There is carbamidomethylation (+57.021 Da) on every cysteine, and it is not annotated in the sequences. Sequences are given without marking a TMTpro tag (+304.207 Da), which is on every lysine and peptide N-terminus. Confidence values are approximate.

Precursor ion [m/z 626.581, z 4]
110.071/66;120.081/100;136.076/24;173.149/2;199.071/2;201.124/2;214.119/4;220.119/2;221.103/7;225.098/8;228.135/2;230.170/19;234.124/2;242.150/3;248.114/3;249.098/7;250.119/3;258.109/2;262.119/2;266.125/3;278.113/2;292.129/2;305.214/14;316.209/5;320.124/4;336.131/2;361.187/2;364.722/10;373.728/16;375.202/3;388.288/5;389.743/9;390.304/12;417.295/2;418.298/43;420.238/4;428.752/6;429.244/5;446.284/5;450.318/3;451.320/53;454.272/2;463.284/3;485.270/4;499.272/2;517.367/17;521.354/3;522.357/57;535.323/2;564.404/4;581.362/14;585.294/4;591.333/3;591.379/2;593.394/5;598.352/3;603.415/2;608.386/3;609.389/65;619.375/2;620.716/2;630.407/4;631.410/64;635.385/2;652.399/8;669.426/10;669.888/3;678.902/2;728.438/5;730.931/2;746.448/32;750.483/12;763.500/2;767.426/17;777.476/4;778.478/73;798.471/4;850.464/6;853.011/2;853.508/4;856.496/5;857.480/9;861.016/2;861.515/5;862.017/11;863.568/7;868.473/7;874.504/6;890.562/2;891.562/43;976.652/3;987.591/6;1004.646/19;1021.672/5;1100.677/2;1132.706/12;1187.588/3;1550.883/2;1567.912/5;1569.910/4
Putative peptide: IYADTFGDINYQEFAK
Confidence: 99%
Modified residues: only the fixed ones
Chemical formula: C104[13C]14H173N21[15N]4O34
Monoisotopic mass: 2502.2928 Da
Matched intensity: 35%
Cleavages seen: 10 of 15
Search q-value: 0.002
Taxon: Homo sapiens
Neutral mass: 2502.295 Da
Order not fixed by the main ion series: F6-D8, I9-Q12
Peak labels: 120.081 = immonium F; 136.076 = immonium Y; 305.214 = whole tag; 320.124 = int. FGD; 390.304 = a1; 418.298 = b1; 451.320 = y1; 522.357 = y2; 581.362 = b2; 652.399 = b3; 669.426 = y3; 767.426 = b4; 798.471 = y4; 850.464 = b5-H2O; 868.473 = b5; 1187.588 = b8
Looks chimeric with: IVNFLLQHSAK, 3+, precursor 626.72. Ions: 517.367 = b2; 609.389 = y3; 631.410 = b3; 746.448 = y4; 778.478 = b4; 874.504 = y5; 891.562 = b5; 987.591 = y6; 1004.646 = b6; 1100.677 = y7; 1132.706 = b7

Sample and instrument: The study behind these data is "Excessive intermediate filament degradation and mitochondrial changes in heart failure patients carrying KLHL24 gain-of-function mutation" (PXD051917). The sample was prepared from Homo sapiens. The peptides come from proteins digested with trypsin. Setup: Orbitrap Exploris 480, HCD.